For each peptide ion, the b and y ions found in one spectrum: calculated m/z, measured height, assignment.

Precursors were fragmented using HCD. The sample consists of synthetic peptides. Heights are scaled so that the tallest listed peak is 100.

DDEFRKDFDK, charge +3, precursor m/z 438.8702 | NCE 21
147.113 <19%> (y1)
231.061 <34%> (b2)
262.140 <1%> (y2)
326.669 <1%> (y5^2)
332.140 <2%> (b5^2)
360.104 <6%> (b3)
396.188 <1%> (b6^2)
404.719 <7%> (y6^2)
409.208 <9%> (y3)
453.701 <14%> (b7^2)
478.253 <49%> (y7^2)
524.235 <8%> (y4)
527.235 <4%> (b8^2)
542.775 <100%> (y8^2)
584.749 <61%> (b9^2)
600.288 <36%> (y9^2)
652.330 <1%> (y5)
663.273 <1%> (b5)

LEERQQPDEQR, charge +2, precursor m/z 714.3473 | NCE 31
175.119 <14%> (y1)
243.134 <4%> (b2)
303.178 <45%> (y2)
432.220 <48%> (y3)
528.278 <8%> (b4)
528.763 <23%> (y8^2)
593.284 <100%> (y9^2)
644.300 <19%> (y5)
656.336 <4%> (b5)
772.358 <6%> (y6)
784.395 <15%> (b6)
900.417 <9%> (y7)
996.474 <44%> (b8)
1125.517 <27%> (b9)
1253.576 <6%> (b10)

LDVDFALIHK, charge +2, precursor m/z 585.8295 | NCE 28
147.113 <24%> (y1)
229.118 <90%> (b2)
284.172 <54%> (y2)
328.187 <7%> (b3)
364.726 <7%> (y6^2)
397.256 <19%> (y3)
422.240 <5%> (y7^2)
443.214 <16%> (b4)
471.774 <57%> (y8^2)
510.340 <23%> (y4)
529.287 <21%> (y9^2)
581.377 <41%> (y5)
661.319 <6%> (b6)
728.445 <59%> (y6)
843.472 <100%> (y7)
942.541 <65%> (y8)
1057.568 <53%> (y9)

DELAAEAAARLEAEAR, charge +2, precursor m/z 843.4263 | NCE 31
175.119 <20%> (y1)
245.077 <16%> (b2)
246.156 <85%> (y2)
358.161 <17%> (b3)
375.199 <2%> (y3)
429.198 <13%> (b4)
446.236 <23%> (y4)
500.235 <6%> (b5)
529.291 <33%> (y10^2)
575.278 <4%> (y5)
629.278 <2%> (b6)
629.331 <2%> (y12^2)
664.849 <6%> (y13^2)
688.362 <8%> (y6)
700.315 <3%> (b7)
721.392 <35%> (y14^2)
771.352 <2%> (b8)
785.913 <100%> (y15^2)
998.490 <3%> (b10)
1111.574 <2%> (b11)
1240.617 <26%> (b12)
1257.655 <2%> (y12)
1311.654 <11%> (b13)
1440.697 <41%> (b14)
1511.734 <8%> (b15)

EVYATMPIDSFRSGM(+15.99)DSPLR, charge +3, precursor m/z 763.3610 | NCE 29
175.119 <1%> (y1)
229.118 <20%> (b2)
392.182 <7%> (b3)
463.219 <1%> (b4)
472.288 <23%> (y4)
564.266 <3%> (b5)
591.290 <1%> (y10^2)
634.806 <14%> (y11^2)
692.320 <5%> (y12^2)
748.862 <2%> (y13^2)
749.356 <3%> (b13^2)
797.388 <100%> (y14^2)
862.908 <29%> (y15^2)
913.432 <45%> (y16^2)
948.951 <32%> (y17^2)
1030.482 <37%> (y18^2)

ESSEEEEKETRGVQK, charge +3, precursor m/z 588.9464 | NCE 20
147.113 <12%> (y1)
217.082 <25%> (b2)
344.709 <32%> (y6^2)
433.157 <4%> (b4)
473.277 <15%> (y8^2)
537.799 <4%> (y9^2)
602.320 <17%> (y10^2)
666.841 <39%> (y11^2)
731.363 <14%> (y12^2)
745.834 <3%> (b13^2)
774.879 <100%> (y13^2)
809.863 <24%> (b14^2)
818.395 <25%> (y14^2)
1077.422 <8%> (b9)

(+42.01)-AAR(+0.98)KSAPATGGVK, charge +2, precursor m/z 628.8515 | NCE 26
147.113 <2%> (y1)
185.092 <3%> (b2)
342.177 <2%> (b3)
458.267 <4%> (y10^2)
536.809 <3%> (y11^2)
557.304 <1%> (b5)
572.328 <4%> (y12^2)
628.341 <3%> (b6)
629.362 <100%> (y7)
700.399 <2%> (y8)
787.431 <12%> (y9)
915.526 <12%> (y10)

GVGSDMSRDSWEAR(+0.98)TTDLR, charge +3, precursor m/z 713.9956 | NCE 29
157.097 <44%> (b2)
175.119 <6%> (y1)
214.119 <12%> (b3)
288.203 <79%> (y2)
301.151 <5%> (b4)
303.166 <3%> (y5^2)
381.709 <3%> (y6^2)
403.230 <8%> (y3)
416.178 <4%> (b5)
417.227 <3%> (y7^2)
504.278 <22%> (y4)
547.218 <1%> (b6)
589.748 <4%> (b11^2)
605.325 <75%> (y5)
654.270 <8%> (b12^2)
689.788 <9%> (b13^2)
753.868 <2%> (y12^2)
762.410 <15%> (y6)
797.384 <9%> (y13^2)
833.448 <26%> (y7)
862.905 <13%> (y14^2)
905.378 <8%> (b9)
920.418 <15%> (y15^2)
963.934 <10%> (y16^2)
983.434 <13%> (b18^2)
992.445 <100%> (y17^2)
1178.490 <16%> (b11)
1307.532 <13%> (b12)
1378.569 <6%> (b13)

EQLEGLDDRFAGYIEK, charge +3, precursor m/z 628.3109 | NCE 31
147.113 <14%> (y1)
258.108 <17%> (b2)
276.155 <16%> (y2)
371.193 <2%> (b3)
389.239 <6%> (y3)
492.269 <6%> (y8^2)
549.783 <23%> (y9^2)
552.303 <1%> (y4)
607.296 <19%> (y10^2)
609.324 <6%> (y5)
663.838 <9%> (y11^2)
680.361 <3%> (y6)
692.349 <100%> (y12^2)
756.870 <69%> (y13^2)
813.412 <62%> (y14^2)
827.430 <2%> (y7)
868.910 <5%> (b15^2)
983.531 <1%> (y8)
1098.558 <2%> (y9)
1213.585 <1%> (y10)
1383.690 <1%> (y12)

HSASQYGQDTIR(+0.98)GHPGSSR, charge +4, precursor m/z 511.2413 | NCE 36
136.073 <100%> (immonium Y)
175.119 <8%> (y1)
225.098 <19%> (b2)
252.132 <23%> (y5^2)
262.151 <3%> (y2)
296.135 <9%> (b3)
320.662 <3%> (y6^2)
349.172 <11%> (y7^2)
366.159 <2%> (b7^2)
383.167 <12%> (b4)
406.204 <21%> (y4)
427.715 <5%> (y8^2)
484.257 <4%> (y9^2)
503.257 <80%> (y5)
511.226 <59%> (b5)
534.781 <7%> (y10^2)
592.294 <12%> (y11^2)
640.316 <12%> (y6)
656.324 <9%> (y12^2)
674.289 <7%> (b6)
684.834 <38%> (y13^2)
697.338 <51%> (y7)
731.311 <6%> (b7)
766.366 <9%> (y14^2)
854.423 <6%> (y8)

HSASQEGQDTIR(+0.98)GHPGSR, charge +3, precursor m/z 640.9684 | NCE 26
225.098 <52%> (b2)
277.146 <11%> (y5^2)
296.135 <5%> (b3)
305.656 <33%> (y6^2)
319.172 <4%> (y3)
349.149 <5%> (b7^2)
383.167 <4%> (b4)
384.199 <15%> (y7^2)
416.225 <100%> (y4)
440.741 <11%> (y8^2)
470.691 <5%> (b9^2)
491.265 <24%> (y9^2)
511.226 <10%> (b5)
521.215 <35%> (b10^2)
548.778 <4%> (y10^2)
553.284 <15%> (y5)
577.757 <4%> (b11^2)
610.306 <94%> (y6)
640.269 <31%> (b6)
684.811 <3%> (b13^2)
697.290 <5%> (b7)
705.840 <9%> (y13^2)
753.340 <51%> (b14^2)
767.391 <52%> (y7)
813.385 <30%> (y15^2)
825.349 <12%> (b8)
848.904 <69%> (y16^2)
880.475 <15%> (y8)
892.420 <60%> (y17^2)
940.375 <22%> (b9)
981.522 <5%> (y9)
1041.423 <27%> (b10)
1096.549 <4%> (y10)
1154.507 <14%> (b11)

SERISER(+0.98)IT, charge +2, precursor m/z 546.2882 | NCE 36
120.066 <60%> (y1)
217.082 <11%> (b2)
233.150 <24%> (y2)
351.674 <3%> (b6^2)
373.183 <18%> (b3)
430.217 <4%> (b7^2)
486.267 <16%> (b4)
573.299 <17%> (b5)
702.342 <100%> (b6)
859.427 <59%> (b7)
972.511 <5%> (b8)

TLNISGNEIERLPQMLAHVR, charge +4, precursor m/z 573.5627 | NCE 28
175.119 <1%> (y1)
215.139 <24%> (b2)
329.182 <13%> (b3)
363.708 <1%> (y6^2)
411.246 <4%> (y3)
442.266 <1%> (b4)
476.263 <9%> (y8^2)
482.283 <10%> (y4)
569.310 <7%> (y14^3)
588.318 <6%> (y15^3)
595.367 <8%> (y5)
610.856 <6%> (y10^2)
617.328 <19%> (y16^3)
655.023 <8%> (y17^3)
675.377 <20%> (y11^2)
693.037 <7%> (y18^3)
726.408 <8%> (y6)
731.919 <21%> (y12^2)
796.440 <12%> (y13^2)
853.462 <6%> (y14^2)
854.466 <7%> (y7)
881.973 <24%> (y15^2)
925.489 <100%> (y16^2)
951.519 <8%> (y8)
982.031 <1%> (y17^2)